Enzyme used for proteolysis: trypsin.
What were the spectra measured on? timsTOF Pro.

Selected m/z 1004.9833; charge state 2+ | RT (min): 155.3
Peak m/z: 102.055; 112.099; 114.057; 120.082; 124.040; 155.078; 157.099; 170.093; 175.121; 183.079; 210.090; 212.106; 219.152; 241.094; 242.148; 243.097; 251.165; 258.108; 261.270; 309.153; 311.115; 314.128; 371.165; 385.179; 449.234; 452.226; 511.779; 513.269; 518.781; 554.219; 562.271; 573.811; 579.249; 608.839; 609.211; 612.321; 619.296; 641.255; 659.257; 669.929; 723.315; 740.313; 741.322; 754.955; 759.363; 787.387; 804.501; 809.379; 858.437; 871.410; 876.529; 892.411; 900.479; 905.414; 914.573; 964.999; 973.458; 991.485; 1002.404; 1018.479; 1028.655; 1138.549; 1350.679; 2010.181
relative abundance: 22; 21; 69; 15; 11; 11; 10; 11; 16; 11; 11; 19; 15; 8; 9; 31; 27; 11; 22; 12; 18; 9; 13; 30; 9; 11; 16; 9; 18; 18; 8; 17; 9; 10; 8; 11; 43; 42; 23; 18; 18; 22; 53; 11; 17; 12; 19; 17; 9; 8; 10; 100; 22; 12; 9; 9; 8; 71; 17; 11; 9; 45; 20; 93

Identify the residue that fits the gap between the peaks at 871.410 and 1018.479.
A difference of 147.069 is observed; it matches phenylalanine (F), residue mass 147.068.

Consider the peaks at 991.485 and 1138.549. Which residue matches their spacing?
With a residue mass of 147.068, phenylalanine (F) matches the gap of 147.064.

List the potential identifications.
(+42.01)-AEAGSNSVLFVC(+57.02)LGNIC(+57.02)R 99%

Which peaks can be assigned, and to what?
imm E 102.06, b1 114.06, imm F 120.08, y1 175.12, b2 243.10, internal EAG 258.11, b6-H2O 554.22, y4 562.27, y5 619.30, b7-H2O 641.26, b7 659.26, b8-H2O 740.31, b9 871.41, y7 892.41, y8 991.49, b10 1018.48, y9 1138.55, y11 1350.68

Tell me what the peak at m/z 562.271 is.
The ion y4 accounts for m/z 562.271: the last 4 residues (NICR), charge 1+.